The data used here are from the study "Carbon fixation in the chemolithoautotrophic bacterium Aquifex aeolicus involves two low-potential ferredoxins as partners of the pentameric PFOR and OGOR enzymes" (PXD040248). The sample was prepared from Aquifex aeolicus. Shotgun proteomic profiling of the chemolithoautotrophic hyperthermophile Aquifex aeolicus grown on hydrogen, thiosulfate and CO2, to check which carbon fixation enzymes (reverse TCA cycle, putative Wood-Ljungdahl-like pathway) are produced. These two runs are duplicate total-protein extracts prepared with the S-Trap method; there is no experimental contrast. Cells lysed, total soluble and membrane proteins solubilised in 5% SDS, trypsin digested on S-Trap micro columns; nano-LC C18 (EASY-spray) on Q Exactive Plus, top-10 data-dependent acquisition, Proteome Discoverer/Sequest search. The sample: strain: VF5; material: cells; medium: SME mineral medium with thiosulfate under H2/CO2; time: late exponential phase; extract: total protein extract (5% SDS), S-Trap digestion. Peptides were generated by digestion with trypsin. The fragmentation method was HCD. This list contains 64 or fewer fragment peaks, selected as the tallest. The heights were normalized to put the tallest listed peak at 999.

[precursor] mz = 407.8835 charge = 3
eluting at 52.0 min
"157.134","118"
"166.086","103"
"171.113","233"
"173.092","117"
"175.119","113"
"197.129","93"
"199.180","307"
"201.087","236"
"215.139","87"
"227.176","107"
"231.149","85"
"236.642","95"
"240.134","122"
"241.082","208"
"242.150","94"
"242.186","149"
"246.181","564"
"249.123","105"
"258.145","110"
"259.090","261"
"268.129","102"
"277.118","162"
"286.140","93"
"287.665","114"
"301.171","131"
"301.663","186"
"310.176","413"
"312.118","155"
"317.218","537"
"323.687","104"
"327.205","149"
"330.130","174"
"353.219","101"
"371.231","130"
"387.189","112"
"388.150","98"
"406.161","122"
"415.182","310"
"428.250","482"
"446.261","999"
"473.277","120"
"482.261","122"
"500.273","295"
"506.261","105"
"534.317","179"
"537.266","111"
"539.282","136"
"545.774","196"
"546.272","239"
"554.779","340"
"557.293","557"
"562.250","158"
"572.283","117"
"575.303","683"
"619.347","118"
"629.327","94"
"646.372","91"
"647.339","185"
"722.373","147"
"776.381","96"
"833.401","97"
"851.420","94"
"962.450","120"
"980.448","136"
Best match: LKEEFEEAVK
Reliability: 99%
Modified residues: none; Theoretical neutral mass: 1220.6289 Da; Mass error: -0.2 ppm; Backbone bonds with an ion: 8 of 9; Protein: ATP synthase epsilon chain (atpC, O66903); Residues whose order the peaks leave open: V9-K10
Peak annotations:
"157.134","118" [?]
"166.086","103" [?]
"171.113","233" [int AV]
"173.092","117" [int EA-CO]
"175.119","113" [?]
"197.129","93" [?]
"199.180","307" [?]
"201.087","236" [int EA]
"215.139","87" [?]
"227.176","107" [?]
"231.149","85" [?]
"236.642","95" [?]
"240.134","122" [int KE-H2O]
"241.082","208" [int EE-H2O]
"242.150","94" [?]
"242.186","149" [b2]
"246.181","564" [y2]
"249.123","105" [int EF-CO]
"258.145","110" [int KE]
"259.090","261" [int EE]
"268.129","102" [?]
"277.118","162" [int EF]
"286.140","93" [?]
"287.665","114" [?]
"301.171","131" [?]
"301.663","186" [?]
"310.176","413" [?]
"312.118","155" [int EEA-H2O]
"317.218","537" [y3]
"323.687","104" [?]
"327.205","149" [?]
"330.130","174" [int EEA]
"353.219","101" [b3-H2O]
"371.231","130" [b3]
"387.189","112" [int KEE]
"388.150","98" [int EEF-H2O]
"406.161","122" [int EEF]
"415.182","310" [?]
"428.250","482" [y4-H2O]
"446.261","999" [y4]
"473.277","120" [?]
"482.261","122" [b4-H2O]
"500.273","295" [b4]
"506.261","105" [?]
"534.317","179" [?]
"537.266","111" [?]
"539.282","136" [?]
"545.774","196" [y9-H2O²⁺]
"546.272","239" [y9-NH3²⁺]
"554.779","340" [y9²⁺]
"557.293","557" [y5-H2O]
"562.250","158" [?]
"572.283","117" [?]
"575.303","683" [y5]
"619.347","118" [a5]
"629.327","94" [b5-H2O]
"646.372","91" [?]
"647.339","185" [b5]
"722.373","147" [y6]
"776.381","96" [b6]
"833.401","97" [y7-H2O]
"851.420","94" [y7]
"962.450","120" [y8-H2O]
"980.448","136" [y8]